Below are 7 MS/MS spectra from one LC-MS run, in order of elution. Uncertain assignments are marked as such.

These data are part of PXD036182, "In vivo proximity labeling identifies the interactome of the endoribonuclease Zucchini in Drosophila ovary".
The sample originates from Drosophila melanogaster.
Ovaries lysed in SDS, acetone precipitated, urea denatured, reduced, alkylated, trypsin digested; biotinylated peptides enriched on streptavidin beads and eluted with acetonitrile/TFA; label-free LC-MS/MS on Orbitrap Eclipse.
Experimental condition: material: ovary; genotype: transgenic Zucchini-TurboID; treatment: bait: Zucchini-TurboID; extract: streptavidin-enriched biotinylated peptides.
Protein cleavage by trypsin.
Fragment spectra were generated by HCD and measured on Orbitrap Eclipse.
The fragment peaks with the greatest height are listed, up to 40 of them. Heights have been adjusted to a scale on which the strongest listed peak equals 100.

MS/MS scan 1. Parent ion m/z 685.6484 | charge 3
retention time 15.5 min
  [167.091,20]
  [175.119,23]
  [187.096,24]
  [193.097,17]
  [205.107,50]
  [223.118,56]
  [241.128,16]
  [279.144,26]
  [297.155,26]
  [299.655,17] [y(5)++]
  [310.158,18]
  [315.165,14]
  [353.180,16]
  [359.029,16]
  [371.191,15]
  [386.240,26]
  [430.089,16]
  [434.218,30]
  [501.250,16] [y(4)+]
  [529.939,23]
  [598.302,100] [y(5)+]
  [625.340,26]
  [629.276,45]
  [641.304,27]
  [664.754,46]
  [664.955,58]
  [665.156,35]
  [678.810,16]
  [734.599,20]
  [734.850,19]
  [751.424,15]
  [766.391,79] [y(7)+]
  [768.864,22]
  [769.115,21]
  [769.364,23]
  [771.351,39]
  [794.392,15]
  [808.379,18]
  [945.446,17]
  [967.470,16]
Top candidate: SAYGGSSGGYGGSSIPAPPC[Carbamidomethyl]PK with an M+1 precursor
Probability correct: 60%
Other contenders: none in contention

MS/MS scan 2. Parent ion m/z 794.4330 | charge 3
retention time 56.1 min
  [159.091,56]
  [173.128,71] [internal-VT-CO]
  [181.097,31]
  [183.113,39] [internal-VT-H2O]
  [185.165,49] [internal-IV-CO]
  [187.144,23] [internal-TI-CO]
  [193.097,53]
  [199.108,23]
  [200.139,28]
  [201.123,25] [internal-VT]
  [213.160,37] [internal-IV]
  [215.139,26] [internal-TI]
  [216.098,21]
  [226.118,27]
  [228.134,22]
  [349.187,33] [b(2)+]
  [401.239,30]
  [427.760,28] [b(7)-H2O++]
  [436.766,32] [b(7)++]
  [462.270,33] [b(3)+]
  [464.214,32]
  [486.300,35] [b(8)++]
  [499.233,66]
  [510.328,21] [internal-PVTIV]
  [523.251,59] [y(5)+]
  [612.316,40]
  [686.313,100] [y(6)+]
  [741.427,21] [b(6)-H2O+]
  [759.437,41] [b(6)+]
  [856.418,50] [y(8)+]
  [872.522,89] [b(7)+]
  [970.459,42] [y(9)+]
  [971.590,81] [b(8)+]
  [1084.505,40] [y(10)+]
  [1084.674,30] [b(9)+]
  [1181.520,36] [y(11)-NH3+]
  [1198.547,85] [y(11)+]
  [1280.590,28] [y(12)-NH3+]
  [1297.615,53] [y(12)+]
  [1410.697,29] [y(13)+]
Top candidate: YK[Carbamidomethyl]LPVTIVIVNNNGIYGGFDK
Probability correct: 50%
Other contenders: [Carbamidomethyl]-YKLPVTIVIVNNNGIYGGFDK [20%]

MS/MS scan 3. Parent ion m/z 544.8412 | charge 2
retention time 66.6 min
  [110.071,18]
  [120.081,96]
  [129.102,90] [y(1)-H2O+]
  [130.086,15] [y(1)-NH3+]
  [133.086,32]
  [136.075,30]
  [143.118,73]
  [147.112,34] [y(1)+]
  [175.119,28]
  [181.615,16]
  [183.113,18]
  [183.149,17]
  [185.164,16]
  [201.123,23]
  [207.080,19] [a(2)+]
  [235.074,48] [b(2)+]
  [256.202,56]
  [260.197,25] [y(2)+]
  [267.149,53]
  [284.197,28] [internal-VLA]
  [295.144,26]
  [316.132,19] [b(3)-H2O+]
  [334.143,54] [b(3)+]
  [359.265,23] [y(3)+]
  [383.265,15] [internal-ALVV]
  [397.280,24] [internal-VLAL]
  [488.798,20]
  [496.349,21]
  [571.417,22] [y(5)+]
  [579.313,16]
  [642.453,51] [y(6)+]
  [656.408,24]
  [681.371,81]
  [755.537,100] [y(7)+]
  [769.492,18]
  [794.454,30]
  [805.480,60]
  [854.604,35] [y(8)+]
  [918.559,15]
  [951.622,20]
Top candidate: M[Oxidation]SVLALVVLK
Probability correct: 99%
Other contenders: none in contention

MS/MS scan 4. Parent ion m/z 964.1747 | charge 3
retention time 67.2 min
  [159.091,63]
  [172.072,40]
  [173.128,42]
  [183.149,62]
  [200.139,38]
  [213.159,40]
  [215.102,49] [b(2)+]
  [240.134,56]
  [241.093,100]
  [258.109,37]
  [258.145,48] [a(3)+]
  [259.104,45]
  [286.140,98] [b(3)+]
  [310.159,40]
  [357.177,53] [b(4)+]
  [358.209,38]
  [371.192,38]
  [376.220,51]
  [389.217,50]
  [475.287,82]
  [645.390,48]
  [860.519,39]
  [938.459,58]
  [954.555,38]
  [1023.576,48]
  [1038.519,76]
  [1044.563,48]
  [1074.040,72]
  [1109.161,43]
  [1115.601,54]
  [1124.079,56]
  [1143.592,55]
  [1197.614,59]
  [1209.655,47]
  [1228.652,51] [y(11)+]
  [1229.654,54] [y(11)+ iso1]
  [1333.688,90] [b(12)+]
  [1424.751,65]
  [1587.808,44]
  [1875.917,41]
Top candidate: VDAALEYLLKC[Carbamidomethyl]GQSLNANIDLQALEK with an M+1 precursor
Probability correct: 55%
Other contenders: none in contention

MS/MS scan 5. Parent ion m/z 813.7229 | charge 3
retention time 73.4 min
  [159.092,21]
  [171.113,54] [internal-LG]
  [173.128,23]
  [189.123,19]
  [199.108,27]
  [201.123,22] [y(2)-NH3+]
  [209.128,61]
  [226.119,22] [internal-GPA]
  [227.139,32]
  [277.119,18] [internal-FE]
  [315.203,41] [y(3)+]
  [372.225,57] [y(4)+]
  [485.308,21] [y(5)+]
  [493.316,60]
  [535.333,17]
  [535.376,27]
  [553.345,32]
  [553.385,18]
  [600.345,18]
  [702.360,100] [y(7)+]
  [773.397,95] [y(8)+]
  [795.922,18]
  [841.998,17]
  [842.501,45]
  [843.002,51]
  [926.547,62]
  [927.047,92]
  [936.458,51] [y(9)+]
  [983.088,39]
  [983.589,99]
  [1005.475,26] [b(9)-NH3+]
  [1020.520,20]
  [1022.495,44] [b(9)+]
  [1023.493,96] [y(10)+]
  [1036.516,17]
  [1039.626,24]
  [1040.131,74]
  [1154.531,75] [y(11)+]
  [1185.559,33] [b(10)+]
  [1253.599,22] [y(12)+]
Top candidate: GVFEQNYLAYVMSYAGC[Carbamidomethyl]LGPAK with an M+1 precursor
Probability correct: 90%
Other contenders: none in contention

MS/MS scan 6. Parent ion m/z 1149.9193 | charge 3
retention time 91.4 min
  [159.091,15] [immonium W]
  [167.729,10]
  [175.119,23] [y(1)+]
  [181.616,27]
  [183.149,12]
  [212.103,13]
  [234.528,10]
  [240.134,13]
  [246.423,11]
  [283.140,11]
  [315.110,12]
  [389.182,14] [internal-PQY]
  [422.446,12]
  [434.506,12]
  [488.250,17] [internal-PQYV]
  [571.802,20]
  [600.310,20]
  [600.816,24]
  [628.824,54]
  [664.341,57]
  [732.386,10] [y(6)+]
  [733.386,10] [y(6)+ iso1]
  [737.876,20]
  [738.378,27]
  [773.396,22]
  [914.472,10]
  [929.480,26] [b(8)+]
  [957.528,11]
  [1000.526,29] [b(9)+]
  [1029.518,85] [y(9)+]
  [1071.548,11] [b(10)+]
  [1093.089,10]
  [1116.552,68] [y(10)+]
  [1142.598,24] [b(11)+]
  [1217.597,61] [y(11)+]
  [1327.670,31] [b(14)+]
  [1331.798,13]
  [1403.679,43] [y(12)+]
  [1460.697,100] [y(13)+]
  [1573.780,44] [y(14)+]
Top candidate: WPQYVAALAAAGGAFAAGTVLGWTSPAETEIVDR with an M+1 precursor
Probability correct: 70%
Other contenders: PWQYVAALAAAGGAFAAGTVLGWTSPAETEIVDR with an M+1 precursor [20%]

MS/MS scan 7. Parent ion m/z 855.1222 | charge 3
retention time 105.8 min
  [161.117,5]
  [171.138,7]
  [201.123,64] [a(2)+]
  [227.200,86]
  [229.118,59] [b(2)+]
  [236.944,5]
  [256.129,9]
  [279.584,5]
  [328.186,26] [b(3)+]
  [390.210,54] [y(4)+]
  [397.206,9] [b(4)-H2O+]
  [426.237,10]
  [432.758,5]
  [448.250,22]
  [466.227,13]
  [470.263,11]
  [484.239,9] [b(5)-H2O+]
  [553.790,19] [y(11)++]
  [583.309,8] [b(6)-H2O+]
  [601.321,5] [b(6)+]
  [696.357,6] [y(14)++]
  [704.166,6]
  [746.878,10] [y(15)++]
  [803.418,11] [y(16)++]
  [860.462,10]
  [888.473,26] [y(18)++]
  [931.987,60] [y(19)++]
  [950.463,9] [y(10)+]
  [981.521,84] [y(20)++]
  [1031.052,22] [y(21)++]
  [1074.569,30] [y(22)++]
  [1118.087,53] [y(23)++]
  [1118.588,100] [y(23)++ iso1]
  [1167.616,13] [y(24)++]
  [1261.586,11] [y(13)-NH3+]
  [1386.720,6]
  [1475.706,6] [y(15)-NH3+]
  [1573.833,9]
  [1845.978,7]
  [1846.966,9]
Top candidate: DLVSSVVSGLLTIGDRFGGALDGSAR with an M+1 precursor
Probability correct: 99%
Other contenders: none in contention